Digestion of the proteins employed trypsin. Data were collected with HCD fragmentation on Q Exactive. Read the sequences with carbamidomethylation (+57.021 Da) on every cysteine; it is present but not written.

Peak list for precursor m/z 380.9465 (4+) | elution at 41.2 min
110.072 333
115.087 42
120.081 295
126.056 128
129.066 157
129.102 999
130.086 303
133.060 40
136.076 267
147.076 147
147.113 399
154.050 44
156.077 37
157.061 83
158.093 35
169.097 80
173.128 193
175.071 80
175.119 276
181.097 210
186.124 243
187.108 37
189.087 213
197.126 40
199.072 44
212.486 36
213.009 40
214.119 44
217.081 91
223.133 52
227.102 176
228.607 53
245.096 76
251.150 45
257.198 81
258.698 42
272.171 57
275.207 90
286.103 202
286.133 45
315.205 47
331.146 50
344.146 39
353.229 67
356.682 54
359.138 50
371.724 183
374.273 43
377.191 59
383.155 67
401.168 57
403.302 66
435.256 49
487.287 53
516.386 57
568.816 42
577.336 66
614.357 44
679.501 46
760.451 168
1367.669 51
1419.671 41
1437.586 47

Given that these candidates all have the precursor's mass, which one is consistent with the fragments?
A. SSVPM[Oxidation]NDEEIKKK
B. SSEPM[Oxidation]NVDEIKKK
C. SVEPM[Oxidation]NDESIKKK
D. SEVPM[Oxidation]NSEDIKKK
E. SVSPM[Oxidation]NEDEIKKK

Candidate B: SSEPM[Oxidation]NVDEIKKK.

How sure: very strong
Ions assigned:
129.10,y1-H2O
130.09,y1-NH3
147.08,a2
147.11,y1
157.06,b2-H2O
175.07,b2
257.20,y2-H2O
258.70,y4++
275.21,y2
286.10,b3-H2O
344.15,int(VDE)
359.14,int(PM[Oxidation]N)
371.72,y6-H2O++
383.16,b4-H2O
401.17,b4
403.30,y3
487.29,y8++
516.39,y4
760.45,y6